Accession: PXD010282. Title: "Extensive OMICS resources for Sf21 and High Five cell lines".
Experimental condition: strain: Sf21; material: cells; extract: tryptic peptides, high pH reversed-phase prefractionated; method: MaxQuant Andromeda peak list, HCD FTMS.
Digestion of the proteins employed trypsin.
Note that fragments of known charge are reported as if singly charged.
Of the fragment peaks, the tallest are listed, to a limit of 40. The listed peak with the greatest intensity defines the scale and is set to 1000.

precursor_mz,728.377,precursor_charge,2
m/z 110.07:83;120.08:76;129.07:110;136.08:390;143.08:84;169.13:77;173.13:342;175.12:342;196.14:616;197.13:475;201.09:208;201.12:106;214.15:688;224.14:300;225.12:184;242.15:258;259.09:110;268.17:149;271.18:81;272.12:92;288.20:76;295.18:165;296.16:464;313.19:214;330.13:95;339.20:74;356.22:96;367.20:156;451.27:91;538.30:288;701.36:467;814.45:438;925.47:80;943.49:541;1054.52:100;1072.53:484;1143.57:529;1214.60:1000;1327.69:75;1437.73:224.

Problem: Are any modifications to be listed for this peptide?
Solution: No, none.

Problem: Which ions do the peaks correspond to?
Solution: 175.12 y1 +R | 288.20 y2 +L | 451.27 y3 +Y | 538.30 y4 +S | 701.36 y5 +Y | 814.45 y6 +L | 943.49 y7 +E | 1072.53 y8 +E | 1143.57 y9 +A | 1214.60 y10 +A | 1327.69 y11 +L | 242.15 b2 +QL | 313.19 b3 +A | 271.18 y2-NH3 | 925.47 y7-H2O | 1054.52 y8-H2O | 224.14 b2-H2O | 225.12 b2-NH3 | 295.18 b3-H2O | 296.16 b3-NH3 | 367.20 b4-NH3 | 214.15 a2 | 143.08 int. AA | 201.09 int. AE | 259.09 int. EE | 272.12 int. AAE | 330.13 int. AEE | 136.08 immonium Y

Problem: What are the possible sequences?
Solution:
- QLAAEELYSYLR | 99%

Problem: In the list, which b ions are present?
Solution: b2 and b3.

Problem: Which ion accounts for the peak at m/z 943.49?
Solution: For m/z 943.49, the assignment is y7: the last 7 residues (ELYSYLR), charge 1+.

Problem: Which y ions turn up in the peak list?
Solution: y1, y2, y3, y4, y5, y6, y7, y8, y9, y10 and y11.

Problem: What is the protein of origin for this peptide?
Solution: Uncharacterized protein LOC118263519 (LOC118263519, A0A9R0EG06, Spodoptera frugiperda), residues 159 to 170; the same sequence is also encoded elsewhere (other genes: 1).